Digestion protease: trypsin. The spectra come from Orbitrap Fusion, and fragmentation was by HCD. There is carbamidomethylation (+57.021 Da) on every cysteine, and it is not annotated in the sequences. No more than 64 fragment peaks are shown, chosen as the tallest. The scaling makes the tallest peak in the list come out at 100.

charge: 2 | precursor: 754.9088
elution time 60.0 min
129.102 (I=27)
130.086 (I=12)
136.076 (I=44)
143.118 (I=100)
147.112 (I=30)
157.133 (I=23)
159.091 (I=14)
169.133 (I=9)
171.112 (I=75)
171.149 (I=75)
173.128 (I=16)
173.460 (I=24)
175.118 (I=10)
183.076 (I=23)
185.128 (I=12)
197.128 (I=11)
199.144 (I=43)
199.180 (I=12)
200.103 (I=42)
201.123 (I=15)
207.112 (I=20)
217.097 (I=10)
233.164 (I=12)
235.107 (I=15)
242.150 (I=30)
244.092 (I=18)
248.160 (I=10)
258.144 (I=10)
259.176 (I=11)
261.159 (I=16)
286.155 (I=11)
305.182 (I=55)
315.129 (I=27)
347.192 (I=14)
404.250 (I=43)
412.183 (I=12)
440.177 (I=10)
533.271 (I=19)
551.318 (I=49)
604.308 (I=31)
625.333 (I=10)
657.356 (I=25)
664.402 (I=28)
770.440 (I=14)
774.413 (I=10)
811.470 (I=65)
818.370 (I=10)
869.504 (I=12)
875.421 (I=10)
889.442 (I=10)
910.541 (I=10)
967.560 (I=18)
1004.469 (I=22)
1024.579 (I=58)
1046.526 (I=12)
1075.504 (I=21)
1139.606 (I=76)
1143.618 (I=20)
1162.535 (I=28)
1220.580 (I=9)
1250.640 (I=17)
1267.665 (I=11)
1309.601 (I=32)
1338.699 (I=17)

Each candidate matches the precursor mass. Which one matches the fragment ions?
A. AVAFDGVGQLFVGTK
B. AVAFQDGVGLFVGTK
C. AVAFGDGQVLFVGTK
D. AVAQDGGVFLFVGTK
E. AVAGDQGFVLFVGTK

AVAQDGGVFLFVGTK (D). Counting the matched b and y ions gives 10 for A, 10 for B, 10 for C, 15 for D and 12 for E.

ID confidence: very strong
Labelled peaks: y1-H2O = 129.102; y1-NH3 = 130.086; a2 = 143.118; y1 = 147.112; b2 = 171.112; int(AQ) = 200.103; int(FL-CO) = 233.164; b3 = 242.150; int(QD) = 244.092; y2 = 248.160; int(VGT) = 258.144; int(FL) = 261.159; y3 = 305.182; int(AQD) = 315.129; y4 = 404.250; y5 = 551.318; y12-H2O 2+ = 625.333; y6 = 664.402; y7 = 811.470; y8 = 910.541; y9 = 967.560; y10 = 1024.579; y11 = 1139.606; y12-NH3 = 1250.640; y12 = 1267.665; y13 = 1338.699